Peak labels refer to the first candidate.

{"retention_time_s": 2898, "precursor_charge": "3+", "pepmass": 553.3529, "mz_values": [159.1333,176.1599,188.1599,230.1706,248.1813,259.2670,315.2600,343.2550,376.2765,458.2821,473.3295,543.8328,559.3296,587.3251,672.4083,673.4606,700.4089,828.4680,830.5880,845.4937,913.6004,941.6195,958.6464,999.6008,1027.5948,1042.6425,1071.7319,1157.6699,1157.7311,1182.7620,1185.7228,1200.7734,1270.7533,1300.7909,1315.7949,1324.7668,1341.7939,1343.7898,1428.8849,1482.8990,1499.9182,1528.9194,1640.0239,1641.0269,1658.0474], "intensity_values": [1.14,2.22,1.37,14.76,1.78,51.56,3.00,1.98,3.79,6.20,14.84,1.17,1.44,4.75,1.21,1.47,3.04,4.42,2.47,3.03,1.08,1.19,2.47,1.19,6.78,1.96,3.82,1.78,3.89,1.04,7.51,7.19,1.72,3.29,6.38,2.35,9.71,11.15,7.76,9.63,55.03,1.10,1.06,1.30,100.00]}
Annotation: y1 = 376.2765 | y2 = 473.3295 | y3 = 830.5880 | y4 = 958.6464 | y5 = 1071.7319 | y6 = 1200.7734 | y7 = 1315.7949 | b1 = 343.2550 | b2 = 458.2821 | b3 = 587.3251 | b4 = 700.4089 | b5 = 828.4680 | b6 = 1185.7228 | y4-NH3 = 941.6195 | y6-H2O = 1182.7620 | a1 = 315.2600 | a3 = 559.3296 | a6 = 1157.7311 | precursor = 1658.0474 | whole tag = 230.1706
ID: [+229.1629]-LDELQK[+229.1629]PK[+229.1629] - 0.99
Chemical formula: C67[13C]12H135N14[15N]3O20; Precursor error: -0.9 ppm; Bond coverage: 7 of 7; Organism: Bacillus subtilis; Residues whose order the peaks leave open: none

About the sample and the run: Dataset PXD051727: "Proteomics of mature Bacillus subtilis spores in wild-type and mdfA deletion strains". Derived from Bacillus subtilis PY79. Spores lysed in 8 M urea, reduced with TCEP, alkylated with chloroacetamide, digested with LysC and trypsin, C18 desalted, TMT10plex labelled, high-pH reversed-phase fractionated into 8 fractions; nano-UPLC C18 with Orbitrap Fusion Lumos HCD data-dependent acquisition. Recorded for this sample: strain: PY79; material: mature spores; extract: high pH reversed-phase peptide fraction; fraction: 5. Proteolysis was carried out with trypsin.